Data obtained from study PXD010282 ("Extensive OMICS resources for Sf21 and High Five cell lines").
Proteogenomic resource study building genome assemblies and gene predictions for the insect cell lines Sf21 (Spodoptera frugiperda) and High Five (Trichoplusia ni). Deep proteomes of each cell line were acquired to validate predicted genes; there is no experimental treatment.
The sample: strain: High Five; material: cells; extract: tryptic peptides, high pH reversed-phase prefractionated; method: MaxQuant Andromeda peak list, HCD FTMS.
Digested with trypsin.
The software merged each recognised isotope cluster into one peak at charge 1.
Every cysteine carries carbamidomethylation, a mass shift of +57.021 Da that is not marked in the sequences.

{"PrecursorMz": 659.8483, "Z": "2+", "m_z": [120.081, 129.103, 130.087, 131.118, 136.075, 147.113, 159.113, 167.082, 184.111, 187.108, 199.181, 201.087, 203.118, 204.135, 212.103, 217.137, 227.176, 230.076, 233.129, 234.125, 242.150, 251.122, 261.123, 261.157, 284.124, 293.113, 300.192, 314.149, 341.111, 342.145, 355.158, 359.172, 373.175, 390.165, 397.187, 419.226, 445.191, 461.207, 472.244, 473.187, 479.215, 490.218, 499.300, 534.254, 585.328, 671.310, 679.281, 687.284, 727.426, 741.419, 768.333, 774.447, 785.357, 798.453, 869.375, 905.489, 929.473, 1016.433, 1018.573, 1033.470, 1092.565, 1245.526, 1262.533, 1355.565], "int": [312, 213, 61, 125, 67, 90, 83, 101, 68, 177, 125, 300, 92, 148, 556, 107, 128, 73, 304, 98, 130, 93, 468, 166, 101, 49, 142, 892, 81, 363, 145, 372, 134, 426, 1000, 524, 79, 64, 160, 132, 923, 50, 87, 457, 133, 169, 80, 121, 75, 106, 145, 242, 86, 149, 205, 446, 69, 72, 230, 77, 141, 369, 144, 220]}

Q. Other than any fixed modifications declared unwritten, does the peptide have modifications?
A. None.

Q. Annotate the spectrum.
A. 479.22 (y4+) | 201.09 (b2+) | 373.18 (b4+) | 472.24 (b5+) | 585.33 (b6+) | 741.42 (b8+) | 461.21 (y4-H2O+) | 284.12 (b3-H2O+) | 355.16 (b4-H2O+) | 136.08 (Imm-Y)

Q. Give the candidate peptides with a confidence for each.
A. AETAVLVGVPYEA
Confidence in the match: 99%